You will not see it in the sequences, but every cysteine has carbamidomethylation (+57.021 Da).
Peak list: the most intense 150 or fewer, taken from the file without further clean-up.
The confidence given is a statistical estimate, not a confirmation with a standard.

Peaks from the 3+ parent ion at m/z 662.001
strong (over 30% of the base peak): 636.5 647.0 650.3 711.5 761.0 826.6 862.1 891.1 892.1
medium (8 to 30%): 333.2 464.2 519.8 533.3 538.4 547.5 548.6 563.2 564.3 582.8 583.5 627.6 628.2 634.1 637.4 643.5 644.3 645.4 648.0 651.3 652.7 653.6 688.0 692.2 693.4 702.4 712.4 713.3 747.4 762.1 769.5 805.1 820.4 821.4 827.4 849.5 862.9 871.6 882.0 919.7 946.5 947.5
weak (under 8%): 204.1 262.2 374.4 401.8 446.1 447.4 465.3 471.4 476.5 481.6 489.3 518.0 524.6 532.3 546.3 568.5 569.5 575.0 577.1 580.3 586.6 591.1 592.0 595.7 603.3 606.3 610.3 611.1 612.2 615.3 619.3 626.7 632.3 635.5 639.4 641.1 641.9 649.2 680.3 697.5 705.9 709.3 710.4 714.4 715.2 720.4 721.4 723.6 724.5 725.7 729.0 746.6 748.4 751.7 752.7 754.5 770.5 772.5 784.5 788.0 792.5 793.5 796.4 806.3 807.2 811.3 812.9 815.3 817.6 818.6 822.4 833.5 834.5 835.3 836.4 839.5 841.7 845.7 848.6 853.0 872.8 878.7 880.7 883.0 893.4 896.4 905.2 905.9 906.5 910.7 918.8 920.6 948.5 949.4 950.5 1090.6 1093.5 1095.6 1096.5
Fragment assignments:
y2	262.2
y3	333.2
y4	464.2
y4 isotope	465.3
b10-H2O 2+	538.4
b10 2+	547.5
y5	563.2
b11 2+	582.8
y12 2+	636.5
b12 2+	647.0
y6	692.2
y6 isotope	693.4
b13 2+	711.5
b6	713.3
b6 isotope	714.4
b14 2+	761.0
y7	820.4
b15 2+	826.6
b16 2+	862.1
b10	1093.5
Rank 1: MIHSLMPPSVAQEVMASR (0.99)
Theoretical neutral mass: 1982.9740 Da | Share of listed intensity explained: 30% | Precursor neutral mass: 1982.981 Da | Order not fixed by the main ion series: M1-M6, P7-V10, S17-R18

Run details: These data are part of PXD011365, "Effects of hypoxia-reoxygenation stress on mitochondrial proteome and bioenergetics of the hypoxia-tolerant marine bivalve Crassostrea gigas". The sample was obtained from Magallana gigas. Sample conditions: material: gill mitochondria; extract: phosphoprotein-enriched mitochondrial proteins. Proteolysis: trypsin. MS2 resolution: low (0.5 m/z tolerance).